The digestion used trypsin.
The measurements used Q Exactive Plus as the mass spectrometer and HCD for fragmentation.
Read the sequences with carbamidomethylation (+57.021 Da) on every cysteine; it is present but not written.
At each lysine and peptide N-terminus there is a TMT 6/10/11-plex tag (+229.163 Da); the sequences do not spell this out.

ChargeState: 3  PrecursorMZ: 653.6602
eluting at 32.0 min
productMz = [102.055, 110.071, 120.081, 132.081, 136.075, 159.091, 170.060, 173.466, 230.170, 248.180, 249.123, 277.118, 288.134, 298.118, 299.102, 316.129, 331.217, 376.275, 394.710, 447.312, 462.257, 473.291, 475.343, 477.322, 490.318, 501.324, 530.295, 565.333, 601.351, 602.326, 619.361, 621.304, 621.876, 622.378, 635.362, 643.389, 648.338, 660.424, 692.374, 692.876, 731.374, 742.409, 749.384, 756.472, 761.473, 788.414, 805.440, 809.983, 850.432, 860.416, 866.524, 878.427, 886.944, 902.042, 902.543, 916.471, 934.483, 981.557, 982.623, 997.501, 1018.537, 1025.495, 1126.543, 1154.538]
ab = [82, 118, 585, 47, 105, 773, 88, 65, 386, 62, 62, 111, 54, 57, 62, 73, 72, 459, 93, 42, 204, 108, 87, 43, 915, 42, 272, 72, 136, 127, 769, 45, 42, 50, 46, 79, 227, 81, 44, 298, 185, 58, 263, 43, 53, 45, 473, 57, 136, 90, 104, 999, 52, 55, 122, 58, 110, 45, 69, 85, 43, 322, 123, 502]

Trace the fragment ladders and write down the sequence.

Neutral mass 1957.959 Da (precursor m/z 653.6602, 3+).

y ions in order from the C-terminus, measured from water plus a proton (19.018):
y1 376.275: +357.257 = K(+229.16)
y2 490.318: +114.043 = N
y3 619.361: +129.043 = E
y4 805.440: +186.079 = W
y5 934.483: +129.043 = E
From the end of the y ladder to the whole peptide (MH+): 1024.48 = a stretch that the mass alone does not identify

For the b series, read from the N-terminus and start from a proton (1.007):
b1 331.217: +330.210 = T with the terminal +229.16
b2 462.257: +131.040 = M
b3 648.338: +186.081 = W
b4 749.384: +101.046 = T
b5 878.427: +129.043 = E
b6 1025.495: +147.068 = F
b7 1154.538: +129.043 = E

TMWTEFEWENK, calculated mass 1957.965 Da, is the peptide that was matched.

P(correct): 99%
Annotated peaks:
- 102.06: imm E
- 120.08: imm F
- 159.09: imm W
- 230.17: cleaved tag
- 249.12: internal EF-CO
- 277.12: internal EF
- 288.13: internal WT
- 298.12: internal EW-H2O
- 316.13: internal EW
- 331.22: b1
- 376.28: y1
- 394.71: y4-NH3++
- 462.26: b2
- 473.29: y2-NH3
- 490.32: y2
- 601.35: y3-H2O
- 619.36: y3
- 648.34: b3
- 731.37: b4-H2O
- 749.38: b4
- 788.41: y4-NH3
- 805.44: y4
- 850.43: a5
- 860.42: b5-H2O
- 878.43: b5
- 916.47: y5-H2O
- 934.48: y5
- 997.50: a6
- 1025.50: b6
- 1126.54: a7
- 1154.54: b7